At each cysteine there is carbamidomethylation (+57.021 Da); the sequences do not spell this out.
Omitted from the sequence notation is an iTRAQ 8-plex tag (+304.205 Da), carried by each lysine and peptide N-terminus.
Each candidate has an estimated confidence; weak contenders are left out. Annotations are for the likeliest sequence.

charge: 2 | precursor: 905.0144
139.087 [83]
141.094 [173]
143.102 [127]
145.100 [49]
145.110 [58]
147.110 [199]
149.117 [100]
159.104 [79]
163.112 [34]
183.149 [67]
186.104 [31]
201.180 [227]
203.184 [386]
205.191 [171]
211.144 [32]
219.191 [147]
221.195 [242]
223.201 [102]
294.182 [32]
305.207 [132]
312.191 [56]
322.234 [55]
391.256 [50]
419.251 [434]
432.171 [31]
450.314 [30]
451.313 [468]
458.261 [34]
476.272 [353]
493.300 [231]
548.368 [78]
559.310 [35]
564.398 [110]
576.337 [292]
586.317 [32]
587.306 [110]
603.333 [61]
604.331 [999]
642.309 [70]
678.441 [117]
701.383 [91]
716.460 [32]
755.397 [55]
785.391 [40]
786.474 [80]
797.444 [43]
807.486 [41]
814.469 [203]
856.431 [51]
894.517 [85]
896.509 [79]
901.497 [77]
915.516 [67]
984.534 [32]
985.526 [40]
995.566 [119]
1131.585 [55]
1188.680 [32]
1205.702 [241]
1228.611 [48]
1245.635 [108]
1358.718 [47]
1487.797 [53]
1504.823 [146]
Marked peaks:
451.31	y1+
564.40	y2+
678.44	y3+
807.49	y4+
894.52	y5+
995.57	y6+
1205.70	y8+
419.25	b1+
476.27	b2+
604.33	b3+
701.38	b4+
814.47	b5+
915.52	b6+
1131.59	b8+
1245.64	b9+
1358.72	b10+
1188.68	y8-NH3+
458.26	b2-H2O+
586.32	b3-H2O+
587.31	b3-NH3+
797.44	b5-NH3+
984.53	b7-H2O+
985.53	b7-NH3+
1228.61	b9-NH3+
391.26	a1+
576.34	a3+
786.47	a5+
896.51	precursor-NH3++
183.15	int PI-CO
211.14	int PI
294.18	int PIT-H2O
312.19	int PIT
432.17	int TSEN
642.31	int PITSEN
Potential peptides:
* NGQPITSENIK, probability 99%
Mods: only the fixed ones
Elemental formula: C64[13C]14H133N21[15N]2O25
Precursor mass error: -6.1 ppm
Matched intensity: 59%
Precursor neutral mass: 1808.014 Da
Residues whose order the peaks leave open: none

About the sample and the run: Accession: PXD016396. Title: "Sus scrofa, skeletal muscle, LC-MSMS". Sample species: Sus scrofa domesticus. Sample details: run type: fraction series; strain: Duroc x Landrace x Large White crossbred; material: longissimus dorsi skeletal muscle; multiplexed diets: control (1.31% lysine), lysine deficiency (0.83% lysine), lysine rescue, pooled reference; fraction: 10. Protein cleavage by trypsin. Which instrument and fragmentation? Orbitrap Fusion and HCD.